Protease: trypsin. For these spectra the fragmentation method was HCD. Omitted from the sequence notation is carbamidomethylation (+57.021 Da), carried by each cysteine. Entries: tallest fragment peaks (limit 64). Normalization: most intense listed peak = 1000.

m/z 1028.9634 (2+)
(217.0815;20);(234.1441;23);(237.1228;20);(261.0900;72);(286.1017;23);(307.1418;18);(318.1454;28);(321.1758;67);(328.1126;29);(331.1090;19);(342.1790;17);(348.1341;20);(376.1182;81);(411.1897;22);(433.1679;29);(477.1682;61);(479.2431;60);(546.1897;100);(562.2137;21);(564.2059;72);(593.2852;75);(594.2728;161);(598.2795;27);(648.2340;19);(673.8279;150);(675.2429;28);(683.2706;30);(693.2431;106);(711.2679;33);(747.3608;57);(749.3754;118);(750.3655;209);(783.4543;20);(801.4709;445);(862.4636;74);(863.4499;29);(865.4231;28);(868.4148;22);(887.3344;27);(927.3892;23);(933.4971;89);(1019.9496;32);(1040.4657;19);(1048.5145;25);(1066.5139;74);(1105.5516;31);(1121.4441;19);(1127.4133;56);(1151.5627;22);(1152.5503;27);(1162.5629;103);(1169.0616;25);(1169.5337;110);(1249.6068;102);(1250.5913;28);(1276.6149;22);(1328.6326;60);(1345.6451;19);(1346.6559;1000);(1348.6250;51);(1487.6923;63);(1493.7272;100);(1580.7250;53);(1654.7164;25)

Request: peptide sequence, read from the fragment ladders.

A precursor at m/z 1028.9634 with charge 2+ means a neutral mass of 2055.912 Da.

Start at 19.018 (water plus a proton) and follow the y series from the C-terminus:
y2 234.1441: +215.1263 = possibly K + S (order not shown)
y3 321.1758: +87.0317 = S
y5 479.2431: +158.0673 = possibly A + S, or G + T (order not shown)
y6 593.2852: +114.0421 = N
y? 749.3754: +156.0902 = possibly R, or G + V (order not shown)
y? 862.4636: +113.0882 = L/I
y? 933.4971: +71.0335 = A
y? 1048.5145: +115.0174 = a gap consistent with D
y? 1105.5516: +57.0371 = G
y? 1162.5629: +57.0113 = G
y? 1249.6068: +87.0439 = S
y? 1346.6559: +97.0491 = P
y? 1493.7272: +147.0713 = F
Delta (MH+ - last y): 563.19 = an open gap

The b series is read from the N-terminus and starts from a proton (1.007):
b2 261.0900: +260.0827 = possibly E + M (order not shown)
b3 376.1182: +115.0282 = D
b4 477.1682: +101.0500 = T
b5 564.2059: +87.0377 = S
b6 711.2679: +147.0620 = F

From these steps alone: [260.0827 Da]DTSFPSGG[115.0174 Da]AL[156.0902 Da]N[158.0673 Da]S[215.1263 Da]. Leu and Ile weigh the same, so both are written L.

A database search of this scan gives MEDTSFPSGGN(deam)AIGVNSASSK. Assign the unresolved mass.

- ME: calculated 260.083, observed 260.0827
- N(deam): calculated 115.027, observed 115.0174
- GV: calculated 156.090, observed 156.0902
- SA: calculated 158.069, observed 158.0673
- SK: calculated 215.127, observed 215.1263
Its calculated mass is 2055.906 Da, and the precursor gives 2055.912.

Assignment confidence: fairly high, 95%
Other candidates: MEDTSFPSGGNAIGVN(deam)SASSK (very low, 5%)
Marked peaks, assuming the first:
1346.6559	y15
673.8279	y15^2+
749.3754	y8
693.2431	b6-18
1162.5629	y13
1249.6068	y14
546.1897	b5-18
1493.7272	y16
933.4971	y10
376.1182	b3
593.2852	y6
862.4636	y9
261.0900	b2
564.2059	b5
321.1758	y3
477.1682	b4
1328.6326	y15-18
479.2431	y5
747.3608	y16^2+
1580.7250	y17
711.2679	b6
1019.9496	parent-18^2+
1105.5516	y12
683.2706	a6
1048.5145	y11
234.1441	y2
217.0815	int. DT